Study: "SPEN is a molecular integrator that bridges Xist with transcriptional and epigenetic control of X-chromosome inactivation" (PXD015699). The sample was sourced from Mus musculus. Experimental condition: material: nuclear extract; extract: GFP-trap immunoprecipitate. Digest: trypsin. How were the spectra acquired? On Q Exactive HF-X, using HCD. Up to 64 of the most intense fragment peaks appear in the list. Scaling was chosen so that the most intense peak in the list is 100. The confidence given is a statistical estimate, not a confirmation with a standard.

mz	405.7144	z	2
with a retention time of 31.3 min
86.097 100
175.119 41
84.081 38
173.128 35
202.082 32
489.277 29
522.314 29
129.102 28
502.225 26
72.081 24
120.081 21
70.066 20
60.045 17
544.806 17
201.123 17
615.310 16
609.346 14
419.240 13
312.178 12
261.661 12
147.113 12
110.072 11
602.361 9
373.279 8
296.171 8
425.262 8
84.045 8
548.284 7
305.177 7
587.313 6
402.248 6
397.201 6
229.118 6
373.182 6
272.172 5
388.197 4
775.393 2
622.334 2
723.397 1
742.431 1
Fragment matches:
* 175.12 = y(1) +R
* 312.18 = y(2) +H
* 425.26 = y(3) +L
* 522.31 = y(4) +P
* 261.66 = y(4)^2+
* 609.35 = y(5) +S
* 305.18 = y(5)^2+
* 202.08 = b(2) +SN
* 296.17 = y(5)-18^2+
* 60.05 = a(1)
* 397.20 = prec-17^2+
* 70.07 = imm(P)
* 86.10 = imm(L/I)
* 110.07 = imm(H)
Candidate peptides:
- SNSPLHR, 99%
Molecular formula: C33H55N13O11 | Precursor error: -0.2 ppm | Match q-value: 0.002 | Source protein: Polypyrimidine tract-binding protein 3 (Ptbp3, Q8BHD7) | Position in protein: 423-429 | Measured neutral mass: 809.414 Da | Order not shown by the fragments: S1-N2